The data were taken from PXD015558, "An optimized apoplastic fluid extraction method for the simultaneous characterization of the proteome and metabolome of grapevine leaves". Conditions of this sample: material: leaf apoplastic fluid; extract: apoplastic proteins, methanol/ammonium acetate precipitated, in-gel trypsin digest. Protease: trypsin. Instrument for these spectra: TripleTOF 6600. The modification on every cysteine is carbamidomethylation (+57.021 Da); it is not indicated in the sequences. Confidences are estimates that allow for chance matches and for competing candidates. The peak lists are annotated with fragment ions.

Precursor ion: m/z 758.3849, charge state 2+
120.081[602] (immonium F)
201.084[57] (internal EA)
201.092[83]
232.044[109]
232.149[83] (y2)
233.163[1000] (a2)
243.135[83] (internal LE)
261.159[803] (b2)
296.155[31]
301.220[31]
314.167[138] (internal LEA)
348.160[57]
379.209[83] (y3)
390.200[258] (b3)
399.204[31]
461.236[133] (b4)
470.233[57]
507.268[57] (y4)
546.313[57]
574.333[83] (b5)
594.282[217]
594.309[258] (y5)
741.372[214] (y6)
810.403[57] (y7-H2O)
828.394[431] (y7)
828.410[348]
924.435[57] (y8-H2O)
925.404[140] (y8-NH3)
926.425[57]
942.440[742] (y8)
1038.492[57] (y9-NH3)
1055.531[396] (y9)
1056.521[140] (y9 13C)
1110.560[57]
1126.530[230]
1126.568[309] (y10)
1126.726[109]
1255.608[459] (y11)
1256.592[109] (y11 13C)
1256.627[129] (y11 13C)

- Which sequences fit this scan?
  FLEALNSFSQFGR (near certain)

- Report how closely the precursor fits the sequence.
  Error +2.3 ppm vs. calculated m/z 758.3832.